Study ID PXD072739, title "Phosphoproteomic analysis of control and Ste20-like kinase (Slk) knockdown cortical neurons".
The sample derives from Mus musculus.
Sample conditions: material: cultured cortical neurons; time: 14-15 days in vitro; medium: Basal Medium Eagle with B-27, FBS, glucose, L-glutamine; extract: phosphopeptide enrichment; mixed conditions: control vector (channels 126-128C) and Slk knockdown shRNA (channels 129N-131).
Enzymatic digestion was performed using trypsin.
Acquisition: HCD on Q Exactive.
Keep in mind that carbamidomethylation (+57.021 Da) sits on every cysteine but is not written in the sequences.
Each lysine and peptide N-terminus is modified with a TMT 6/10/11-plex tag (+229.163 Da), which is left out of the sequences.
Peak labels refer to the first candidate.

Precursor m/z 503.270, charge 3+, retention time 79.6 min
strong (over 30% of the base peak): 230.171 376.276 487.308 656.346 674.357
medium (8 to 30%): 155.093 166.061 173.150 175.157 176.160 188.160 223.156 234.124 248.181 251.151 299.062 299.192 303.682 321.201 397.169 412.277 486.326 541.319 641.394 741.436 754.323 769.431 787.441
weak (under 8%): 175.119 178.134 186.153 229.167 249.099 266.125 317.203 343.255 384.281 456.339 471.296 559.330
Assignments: 376.28: y1 +K, 641.39: y3 +HQ, 321.20: y3^2, 397.17: b1 +S(+79.97), 754.32: b4 +LED, 486.33: y2-H2O, 487.31: y2-NH3, 412.28: b2-H3PO4, 541.32: b3-H3PO4, 656.35: b4-H3PO4, 769.43: b5-H3PO4, 230.17: intact tag
Putative peptide: S(+79.97)LEDLHQK
Estimated confidence: 99%
Mods: phosphorylation on S1; Explained intensity: 53%; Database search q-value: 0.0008; From protein: Unconventional myosin-IXa (Myo9a, Q8C170); Location: 1259-1266; Species: Mus musculus